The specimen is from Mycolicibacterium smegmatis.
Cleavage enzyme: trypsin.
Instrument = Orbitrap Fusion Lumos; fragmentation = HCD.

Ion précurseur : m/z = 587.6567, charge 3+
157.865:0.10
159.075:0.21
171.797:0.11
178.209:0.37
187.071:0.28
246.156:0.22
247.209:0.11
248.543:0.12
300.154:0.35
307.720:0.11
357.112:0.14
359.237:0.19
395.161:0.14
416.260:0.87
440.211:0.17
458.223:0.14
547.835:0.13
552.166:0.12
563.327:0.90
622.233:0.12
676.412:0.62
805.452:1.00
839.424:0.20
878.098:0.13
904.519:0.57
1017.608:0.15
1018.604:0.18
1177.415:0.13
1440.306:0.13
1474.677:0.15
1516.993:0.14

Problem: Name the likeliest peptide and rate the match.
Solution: DALASAGGTLVELFGLAR
Est. probability: 0.99

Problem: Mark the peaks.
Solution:
- 159.08: a2
- 187.07: b2
- 246.16: y2
- 300.15: b3
- 359.24: y3
- 416.26: y4
- 440.21: b5-H2O
- 458.22: b5
- 563.33: y5
- 676.41: y6
- 805.45: y7
- 839.42: b10-H2O
- 904.52: y8
- 1017.61: y9
- 1018.60: y9+i

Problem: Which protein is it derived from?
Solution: DNA-directed RNA polymerase subunit alpha (rpoA, A0QSL8), residues 206 to 223.

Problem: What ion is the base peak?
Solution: The ion y7 gives the peak at m/z 805.452; it corresponds to the last 7 residues (ELFGLAR), charge 1+.